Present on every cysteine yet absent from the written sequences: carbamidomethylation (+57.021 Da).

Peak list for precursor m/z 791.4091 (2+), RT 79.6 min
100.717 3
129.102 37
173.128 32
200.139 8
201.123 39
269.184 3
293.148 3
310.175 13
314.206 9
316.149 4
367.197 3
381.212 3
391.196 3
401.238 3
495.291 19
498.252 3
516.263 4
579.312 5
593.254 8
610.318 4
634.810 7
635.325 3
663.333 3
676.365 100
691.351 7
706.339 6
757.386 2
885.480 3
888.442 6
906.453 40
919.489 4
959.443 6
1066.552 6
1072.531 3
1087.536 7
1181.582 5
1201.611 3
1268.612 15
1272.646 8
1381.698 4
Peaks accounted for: 676.365 [y6], 906.453 [b8], 201.123 [b2], 173.128 [a2], 495.291 [int. PPTAK], 1268.612 [y11], 310.175 [y2], 314.206 [b3], 1272.646 [b12], 200.139 [int. AK], 634.810 [y11++], 691.351 [y12++], 1066.552 [y9], 888.442 [b8-H2O], 1181.582 [y10], 579.312 [y5], 1381.698 [y12], 919.489 [y8], 516.263 [b5], 316.149 [int. ISD], 367.197 [int. PPTA], 1201.611 [b11], 498.252 [b5-H2O], 663.333 [b6], 381.212 [y3], 391.196 [int. DFK], 293.148 [y2-NH3], 401.238 [b4]
Peptide matches:
* SLISDFKDPPTAKY	very high
Chemical formula: C73H112N16O23 | Monoisotopic mass: 1580.8086 Da | Intensity explained: 81% | Organism: Homo sapiens | Neutral mass: 1580.804 Da | Specificity: one end was not made by the enzyme | Order not fixed by the main ion series: S1-L2, K7-D8, P10-T11, K13-Y14

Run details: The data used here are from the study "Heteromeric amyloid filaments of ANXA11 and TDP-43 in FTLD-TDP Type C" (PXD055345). The sample derives from Homo sapiens. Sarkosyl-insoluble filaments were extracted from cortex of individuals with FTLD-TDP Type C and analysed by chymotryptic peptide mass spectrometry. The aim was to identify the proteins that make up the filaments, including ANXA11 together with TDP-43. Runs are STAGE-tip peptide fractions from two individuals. Recorded for this sample: material: prefrontal cortex, sarkosyl-insoluble filament extract; clinical group: FTLD-TDP type C; extract: sarkosyl-insoluble, chymotrypsin digest; fraction: 5. Proteolytic enzyme: chymotrypsin. For these measurements the instrument was Q Exactive Plus and fragmentation was done by HCD.